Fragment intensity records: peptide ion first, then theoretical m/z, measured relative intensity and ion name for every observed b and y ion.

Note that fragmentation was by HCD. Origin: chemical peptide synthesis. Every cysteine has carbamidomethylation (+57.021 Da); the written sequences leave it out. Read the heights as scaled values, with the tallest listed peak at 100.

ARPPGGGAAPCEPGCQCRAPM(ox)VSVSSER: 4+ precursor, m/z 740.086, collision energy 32
175.119 : 9 "y1"
228.146 : 6 "b2"
332.680 : 9 "b8 2+"
368.198 : 15 "b9 2+"
416.725 : 6 "b10 2+"
478.226 : 5 "y4"
496.740 : 4 "b11 2+"
504.245 : 3 "y9 2+"
508.242 : 5 "y13 3+"
561.261 : 7 "b12 2+"
577.294 : 3 "y5"
593.315 : 10 "b7"
612.943 : 66 "y16 3+"
617.814 : 3 "y11 2+"
664.353 : 36 "b8"
697.829 : 8 "y12 2+"
735.390 : 90 "b9"
741.652 : 30 "y19 3+"
761.859 : 5 "y13 2+"
763.394 : 6 "y7"
765.331 : 3 "y20 3+"
765.340 : 3 "b22 3+"
841.874 : 6 "y14 2+"
870.385 : 18 "y15 2+"
918.911 : 100 "y16 2+"
983.432 : 18 "y17 2+"
1007.483 : 5 "y9"
1063.448 : 7 "y18 2+"
1111.974 : 21 "y19 2+"
1121.516 : 32 "b12"

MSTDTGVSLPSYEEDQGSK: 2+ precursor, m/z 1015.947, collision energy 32
219.080 : 5 "b2"
234.145 : 3 "y2"
291.166 : 5 "y3"
320.127 : 1 "b3"
419.225 : 13 "y4"
435.154 : 6 "b4"
534.252 : 13 "y5"
536.202 : 3 "b5"
570.246 : 1 "y10 2+"
593.224 : 4 "b6"
663.294 : 11 "y6"
692.292 : 3 "b7"
779.324 : 2 "b8"
792.337 : 9 "y7"
856.386 : 2 "y16 2+"
955.400 : 5 "y8"
1042.432 : 6 "y9"
1139.485 : 100 "y10"
1252.569 : 13 "y11"
1339.601 : 39 "y12"
1438.670 : 4 "y13"
1495.691 : 8 "y14"
1596.739 : 3 "y15"

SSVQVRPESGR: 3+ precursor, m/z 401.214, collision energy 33
175.071 : 9 "b2"
175.119 : 12 "y1"
232.140 : 1 "y2"
273.138 : 4 "y5 2+"
319.172 : 9 "y3"
351.188 : 6 "y6 2+"
400.722 : 40 "y7 2+"
448.215 : 2 "y4"
464.752 : 100 "y8 2+"
514.286 : 46 "y9 2+"
545.268 : 25 "y5"
557.802 : 25 "y10 2+"

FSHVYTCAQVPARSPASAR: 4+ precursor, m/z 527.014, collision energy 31
175.119 : 4 "y1"
304.839 : 10 "y9 3+"
333.188 : 1 "y3"
337.861 : 1 "y10 3+"
368.177 : 1 "b6 2+"
372.167 : 3 "b3"
404.225 : 1 "y4"
404.227 : 1 "y12 3+"
408.228 : 2 "y8 2+"
456.754 : 100 "y9 2+"
471.235 : 4 "b4"
483.711 : 3 "b8 2+"
491.253 : 1 "y14 3+"
501.278 : 1 "y5"
506.288 : 27 "y10 2+"
547.740 : 2 "b9 2+"
570.318 : 25 "y11 2+"
588.310 : 4 "y6"
605.836 : 16 "y12 2+"
624.316 : 1 "y17 3+"
634.298 : 5 "b5"
653.327 : 1 "y18 3+"
685.852 : 5 "y13 2+"
735.346 : 3 "b6"
736.375 : 2 "y14 2+"
930.446 : 1 "b17 2+"
966.414 : 4 "b8"
1094.472 : 5 "b9"
1193.541 : 1 "b10"

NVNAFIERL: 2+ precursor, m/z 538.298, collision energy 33
132.102 : 2 "y1"
214.119 : 22 "b2"
288.203 : 6 "y2"
328.162 : 7 "b3"
399.199 : 5 "b4"
417.246 : 9 "y3"
530.330 : 17 "y4"
677.398 : 30 "y5"
748.435 : 26 "y6"
862.478 : 100 "y7"
961.547 : 1 "y8"

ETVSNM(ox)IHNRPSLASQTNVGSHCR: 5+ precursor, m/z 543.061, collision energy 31
175.119 : 4 "y1"
231.098 : 6 "b2"
236.608 : 7 "y3 2+"
280.124 : 6 "y4 2+"
308.635 : 17 "y5 2+"
335.150 : 7 "y2"
358.169 : 13 "y6 2+"
415.190 : 7 "y7 2+"
465.714 : 7 "y8 2+"
472.209 : 12 "y3"
505.244 : 1 "y14 3+"
529.743 : 1 "y9 2+"
531.241 : 1 "b5"
551.939 : 1 "b15 3+"
557.278 : 2 "y15 3+"
559.241 : 17 "y4"
573.259 : 4 "y10 2+"
595.292 : 9 "y16 3+"
599.785 : 1 "b10 2+"
608.778 : 2 "y11 2+"
616.262 : 100 "y5"
640.978 : 18 "y17 3+"
678.673 : 7 "y18 3+"
708.836 : 2 "y13 2+"
715.330 : 21 "y6"
718.352 : 4 "b20 3+"
727.685 : 3 "y19 3+"
757.362 : 5 "y14 2+"
794.710 : 5 "y21 3+"
827.404 : 5 "b15 2+"
829.373 : 10 "y7"
835.413 : 8 "y15 2+"
930.421 : 4 "y8"

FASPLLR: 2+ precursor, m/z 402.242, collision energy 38
175.119 : 82 "y1"
219.113 : 59 "b2"
249.674 : 43 "y4 2+"
288.203 : 33 "y2"
306.145 : 2 "b3"
401.287 : 51 "y3"
498.340 : 91 "y4"
585.372 : 100 "y5"
656.409 : 58 "y6"

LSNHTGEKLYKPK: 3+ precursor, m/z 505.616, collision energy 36
147.113 : 13 "y1"
201.123 : 7 "b2"
244.166 : 100 "y2"
372.261 : 15 "y3"
388.755 : 2 "y6 2+"
434.220 : 4 "b8 2+"
452.225 : 4 "b4"
490.762 : 3 "b9 2+"
532.311 : 4 "y9 2+"
535.324 : 18 "y4"
553.273 : 6 "b5"
600.840 : 14 "y10 2+"
648.408 : 17 "y5"
657.862 : 6 "y11 2+"
701.378 : 19 "y12 2+"
739.337 : 8 "b7"
776.503 : 4 "y6"
867.432 : 8 "b8"
962.567 : 10 "y8"
1063.615 : 9 "y9"

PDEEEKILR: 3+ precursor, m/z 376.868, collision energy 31
175.119 : 39 "y1"
201.147 : 3 "y3 2+"
213.087 : 26 "b2"
265.195 : 8 "y4 2+"
288.203 : 75 "y2"
329.716 : 6 "y5 2+"
342.130 : 24 "b3"
394.237 : 7 "y6 2+"
401.287 : 100 "y3"
421.201 : 2 "b7 2+"
458.759 : 15 "y7 2+"
471.172 : 20 "b4"
516.272 : 73 "y8 2+"
529.382 : 30 "y4"
600.215 : 7 "b5"
658.425 : 22 "y5"
728.310 : 2 "b6"
787.467 : 20 "y6"

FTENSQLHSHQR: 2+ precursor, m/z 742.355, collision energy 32
175.119 : 23 "y1"
249.123 : 20 "b2"
303.178 : 30 "y2"
378.166 : 6 "b3"
440.236 : 33 "y3"
496.755 : 9 "y8 2+"
527.268 : 96 "y4"
553.776 : 22 "y9 2+"
618.297 : 21 "y10 2+"
664.327 : 100 "y5"
668.821 : 43 "y11 2+"
777.411 : 48 "y6"
905.470 : 17 "y7"
957.442 : 17 "b8"
992.502 : 29 "y8"
1106.545 : 28 "y9"
1235.588 : 26 "y10"